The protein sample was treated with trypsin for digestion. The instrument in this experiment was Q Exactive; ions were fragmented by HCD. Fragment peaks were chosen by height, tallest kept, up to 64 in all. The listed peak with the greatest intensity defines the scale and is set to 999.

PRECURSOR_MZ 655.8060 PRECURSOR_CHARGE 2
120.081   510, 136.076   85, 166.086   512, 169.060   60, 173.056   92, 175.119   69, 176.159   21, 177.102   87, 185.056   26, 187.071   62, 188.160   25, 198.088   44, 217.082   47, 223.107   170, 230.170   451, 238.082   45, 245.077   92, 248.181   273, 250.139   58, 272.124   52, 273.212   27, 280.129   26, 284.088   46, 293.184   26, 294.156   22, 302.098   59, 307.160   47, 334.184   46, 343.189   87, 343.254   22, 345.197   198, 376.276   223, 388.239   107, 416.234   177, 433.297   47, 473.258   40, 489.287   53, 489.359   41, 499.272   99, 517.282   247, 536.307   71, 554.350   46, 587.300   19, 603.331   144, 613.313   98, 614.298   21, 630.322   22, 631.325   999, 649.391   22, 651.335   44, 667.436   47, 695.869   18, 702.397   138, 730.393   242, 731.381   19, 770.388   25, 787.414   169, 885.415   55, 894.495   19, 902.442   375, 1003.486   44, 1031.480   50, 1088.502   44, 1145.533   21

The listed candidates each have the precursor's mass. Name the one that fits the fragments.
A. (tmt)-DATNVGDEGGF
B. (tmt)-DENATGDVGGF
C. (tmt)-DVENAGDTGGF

A
b and y ions that find a matching peak: 13 for A, 7 for B and 7 for C.

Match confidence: 0.99
Fragment matches:
166.086 y1
223.107 y2
280.129 y3
345.197 b1
416.234 b2
517.282 b3
631.325 b4
730.393 b5
787.414 b6
902.442 b7
1031.480 b8
1088.502 b9
1145.533 b10
499.272 b3-H2O
613.313 b4-H2O
614.298 b4-NH3
770.388 b6-NH3
885.415 b7-NH3
388.239 a2
489.287 a3
603.331 a4
702.397 a5
1003.486 a8
169.060 internal EG-H2O
173.056 internal GD
187.071 internal EG
217.082 internal DE-CO
245.077 internal DE
272.124 internal VGD
284.088 internal GDE-H2O
302.098 internal GDE
120.081 imm F
230.170 cleaved tag